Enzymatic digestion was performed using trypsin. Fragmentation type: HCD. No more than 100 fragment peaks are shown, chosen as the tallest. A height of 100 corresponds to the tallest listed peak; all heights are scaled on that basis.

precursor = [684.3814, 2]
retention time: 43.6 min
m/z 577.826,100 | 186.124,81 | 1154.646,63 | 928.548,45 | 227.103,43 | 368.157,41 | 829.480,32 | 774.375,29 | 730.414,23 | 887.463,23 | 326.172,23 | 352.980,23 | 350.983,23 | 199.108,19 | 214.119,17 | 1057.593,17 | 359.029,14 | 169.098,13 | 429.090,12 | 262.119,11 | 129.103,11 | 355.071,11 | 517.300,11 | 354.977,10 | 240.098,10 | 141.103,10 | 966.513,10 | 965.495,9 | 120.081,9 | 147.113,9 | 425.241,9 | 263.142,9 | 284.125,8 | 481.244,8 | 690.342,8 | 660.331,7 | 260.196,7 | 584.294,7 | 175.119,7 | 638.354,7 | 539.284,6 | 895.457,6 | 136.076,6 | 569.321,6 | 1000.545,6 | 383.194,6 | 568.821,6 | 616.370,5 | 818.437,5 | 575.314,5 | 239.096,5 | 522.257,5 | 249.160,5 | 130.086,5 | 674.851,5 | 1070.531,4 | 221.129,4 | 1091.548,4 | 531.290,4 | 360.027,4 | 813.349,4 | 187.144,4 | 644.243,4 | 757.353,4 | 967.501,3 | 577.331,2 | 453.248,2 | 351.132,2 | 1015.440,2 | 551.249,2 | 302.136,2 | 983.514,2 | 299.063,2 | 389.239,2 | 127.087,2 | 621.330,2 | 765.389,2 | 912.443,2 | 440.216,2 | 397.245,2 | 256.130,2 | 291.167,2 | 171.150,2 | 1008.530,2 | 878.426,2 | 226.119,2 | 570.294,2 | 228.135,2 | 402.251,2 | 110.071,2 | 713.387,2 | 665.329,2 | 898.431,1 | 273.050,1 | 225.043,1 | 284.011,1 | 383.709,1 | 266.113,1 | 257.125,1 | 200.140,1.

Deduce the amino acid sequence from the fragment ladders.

Neutral precursor mass: 1366.748 Da, from m/z 684.3814 at charge 2+.

We read the y series from the C-terminus, starting from water plus a proton (19.018):
y1 147.113: +128.095 = K
y2 260.196: +113.083 = L/I
y3 389.239: +129.043 = E
y4 517.300: +128.061 = Q
y5 616.370: +99.070 = V
y6 730.414: +114.044 = N
y7 829.480: +99.066 = V
y8 928.548: +99.068 = V
y9 1057.593: +129.045 = a gap consistent with E
y10 1154.646: +97.053 = P
Delta (MH+ - last y): 213.11 = a gap that could be G + R, or N + V

b-ion series, N-terminus onward, starting at 1.007 (a proton):
b2 214.119: +213.112 = a gap that could be G + R, or N + V
b4 440.216: +226.097 = a gap that could be E + P
b5 539.284: +99.068 = V
b6 638.354: +99.070 = V

Result: {213.112}P{129.045}VVNVQELK, incomplete where a mass is shown. L is written for L/I.

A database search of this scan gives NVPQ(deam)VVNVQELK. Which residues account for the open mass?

- NV: calculated 213.111, observed 213.112
- Q(deam): calculated 129.043, observed 129.045
The whole peptide comes to 1366.746 Da, against 1366.748 measured.

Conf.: secure
Fragment assignments: y10^2 at 577.83, a2 at 186.12, y10 at 1154.65, y8 at 928.55, int. PQ(deam) at 227.10, y7 at 829.48, y6 at 730.41, int. VPQ(deam) at 326.17, int. PQ(deam)-CO at 199.11, b2 at 214.12, y9 at 1057.59, y1-H2O at 129.10, y4 at 517.30, y1 at 147.11, int. VPQ(deam)V at 425.24, y2 at 260.20, b6 at 638.35, b5 at 539.28, y10-H2O^2 13C at 569.32, y10-H2O^2 at 568.82, y5 at 616.37, b5-NH3 at 522.26, y1-NH3 at 130.09, b10-NH3 at 1091.55, y3 at 389.24, b6-NH3 at 621.33, b4 at 440.22, int. VQ at 228.14, y6-NH3 at 713.39, int. VQ-CO at 200.14